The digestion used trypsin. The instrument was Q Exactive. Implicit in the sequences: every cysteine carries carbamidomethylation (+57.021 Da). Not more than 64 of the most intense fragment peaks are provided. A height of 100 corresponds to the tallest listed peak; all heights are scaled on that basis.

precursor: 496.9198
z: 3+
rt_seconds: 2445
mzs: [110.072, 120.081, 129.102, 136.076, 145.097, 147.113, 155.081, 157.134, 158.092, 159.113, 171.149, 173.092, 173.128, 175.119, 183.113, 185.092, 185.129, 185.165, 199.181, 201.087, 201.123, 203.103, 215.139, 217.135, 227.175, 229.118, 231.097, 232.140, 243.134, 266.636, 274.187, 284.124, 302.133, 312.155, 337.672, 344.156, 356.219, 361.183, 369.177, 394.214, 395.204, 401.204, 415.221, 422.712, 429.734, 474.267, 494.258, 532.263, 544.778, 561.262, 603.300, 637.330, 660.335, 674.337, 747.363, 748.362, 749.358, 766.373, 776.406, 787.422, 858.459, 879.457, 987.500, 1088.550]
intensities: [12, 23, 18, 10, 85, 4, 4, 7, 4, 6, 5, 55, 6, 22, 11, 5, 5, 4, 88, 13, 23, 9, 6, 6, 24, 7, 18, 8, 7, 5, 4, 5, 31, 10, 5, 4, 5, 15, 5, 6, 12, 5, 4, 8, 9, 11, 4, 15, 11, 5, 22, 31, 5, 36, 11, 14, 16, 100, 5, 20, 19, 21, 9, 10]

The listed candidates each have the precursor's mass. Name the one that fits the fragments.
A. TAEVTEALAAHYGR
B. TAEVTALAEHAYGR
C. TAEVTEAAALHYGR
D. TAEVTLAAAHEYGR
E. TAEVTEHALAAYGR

(A)
Matching the b and y ions to the spectrum gives 19 for A, 11 for B, 16 for C, 10 for D and 12 for E.

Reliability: 99%
Peak assignments: 145.10: a2, 173.09: b2, 674.34: y6, 302.13: b3, 201.12: internal VT, 175.12: y1, 603.30: y5, 787.42: y7, 858.46: y8, 231.10: internal TE, 532.26: y4, 201.09: internal AE, 110.07: imm(H), 395.20: y3, 544.78: y10^2, 183.11: internal VT-18, 1088.55: y10, 136.08: imm(Y), 429.73: y8^2, 987.50: y9, 203.10: internal TE-28, 232.14: y2, 229.12: internal EV, 157.13: internal AL-28, 173.13: internal VT-28, 394.21: y7^2, 185.13: internal AL, 266.64: y4^2, 337.67: y6^2, 284.12: b3-18, 401.20: b4, 155.08: b2-18, 158.09: y1-17, 494.26: y9^2, 415.22: internal TEAL